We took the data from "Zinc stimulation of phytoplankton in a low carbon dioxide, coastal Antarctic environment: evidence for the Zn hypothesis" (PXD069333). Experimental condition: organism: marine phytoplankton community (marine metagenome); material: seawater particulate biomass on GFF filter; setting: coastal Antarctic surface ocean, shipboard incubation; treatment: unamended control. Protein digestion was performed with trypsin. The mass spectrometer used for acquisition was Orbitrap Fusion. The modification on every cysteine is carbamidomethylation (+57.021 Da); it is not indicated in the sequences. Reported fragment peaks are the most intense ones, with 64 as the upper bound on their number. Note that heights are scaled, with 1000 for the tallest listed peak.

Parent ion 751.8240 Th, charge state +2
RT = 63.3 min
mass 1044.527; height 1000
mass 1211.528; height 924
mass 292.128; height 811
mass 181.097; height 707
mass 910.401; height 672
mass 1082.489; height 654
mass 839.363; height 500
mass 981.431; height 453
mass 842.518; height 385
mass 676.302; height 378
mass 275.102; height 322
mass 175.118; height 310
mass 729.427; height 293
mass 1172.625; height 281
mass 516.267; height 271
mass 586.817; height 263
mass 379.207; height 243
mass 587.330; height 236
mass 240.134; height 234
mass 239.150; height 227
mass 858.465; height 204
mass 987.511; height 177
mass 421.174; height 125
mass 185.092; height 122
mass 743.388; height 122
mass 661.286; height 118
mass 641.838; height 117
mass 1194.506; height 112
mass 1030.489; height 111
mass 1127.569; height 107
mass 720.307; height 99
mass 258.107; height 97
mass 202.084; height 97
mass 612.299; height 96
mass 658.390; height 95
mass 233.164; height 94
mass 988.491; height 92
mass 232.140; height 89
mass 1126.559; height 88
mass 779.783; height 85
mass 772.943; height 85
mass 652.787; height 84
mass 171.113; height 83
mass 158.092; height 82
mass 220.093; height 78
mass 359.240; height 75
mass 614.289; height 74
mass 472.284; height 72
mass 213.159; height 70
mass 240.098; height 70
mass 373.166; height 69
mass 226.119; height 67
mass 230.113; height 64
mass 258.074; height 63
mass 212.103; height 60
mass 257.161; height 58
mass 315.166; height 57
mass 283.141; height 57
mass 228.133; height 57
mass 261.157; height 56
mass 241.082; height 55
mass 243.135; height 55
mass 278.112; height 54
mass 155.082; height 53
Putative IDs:
#1 YQETAAYCHFGR	high, 90%
Formula: C66H91N19O20S | Theoretical neutral mass: 1501.6408 Da | Explained intensity: 48% | Cleavages seen: 10 of 11 | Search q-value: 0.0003 | Residues the ladder does not order: Y1-Q2
Fragment ions:
mass 1044.527; height 1000; label ?
mass 1211.528; height 924; label y10
mass 292.128; height 811; label b2
mass 181.097; height 707; label ?
mass 910.401; height 672; label y7
mass 1082.489; height 654; label y9
mass 839.363; height 500; label y6
mass 981.431; height 453; label y8
mass 842.518; height 385; label ?
mass 676.302; height 378; label y5
mass 275.102; height 322; label b2-NH3
mass 175.118; height 310; label y1
mass 729.427; height 293; label ?
mass 1172.625; height 281; label ?
mass 516.267; height 271; label y4
mass 586.817; height 263; label ?
mass 379.207; height 243; label y3
mass 587.330; height 236; label ?
mass 240.134; height 234; label ?
mass 239.150; height 227; label ?
mass 858.465; height 204; label ?
mass 987.511; height 177; label ?
mass 421.174; height 125; label b3
mass 185.092; height 122; label ?
mass 743.388; height 122; label ?
mass 661.286; height 118; label y11-H2O(2+)
mass 641.838; height 117; label ?
mass 1194.506; height 112; label y10-NH3
mass 1030.489; height 111; label ?
mass 1127.569; height 107; label ?
mass 720.307; height 99; label ?
mass 258.107; height 97; label int QE
mass 202.084; height 97; label ?
mass 612.299; height 96; label ?
mass 658.390; height 95; label ?
mass 233.164; height 94; label ?
mass 988.491; height 92; label ?
mass 232.140; height 89; label y2
mass 1126.559; height 88; label ?
mass 779.783; height 85; label ?
mass 772.943; height 85; label ?
mass 652.787; height 84; label ?
mass 171.113; height 83; label ?
mass 158.092; height 82; label y1-NH3
mass 220.093; height 78; label ?
mass 359.240; height 75; label ?
mass 614.289; height 74; label ?
mass 472.284; height 72; label ?
mass 213.159; height 70; label ?
mass 240.098; height 70; label int QE-H2O
mass 373.166; height 69; label ?
mass 226.119; height 67; label ?
mass 230.113; height 64; label int QE-CO
mass 258.074; height 63; label ?
mass 212.103; height 60; label ?
mass 257.161; height 58; label ?
mass 315.166; height 57; label ?
mass 283.141; height 57; label ?
mass 228.133; height 57; label ?
mass 261.157; height 56; label ?
mass 241.082; height 55; label ?
mass 243.135; height 55; label ?
mass 278.112; height 54; label ?
mass 155.082; height 53; label ?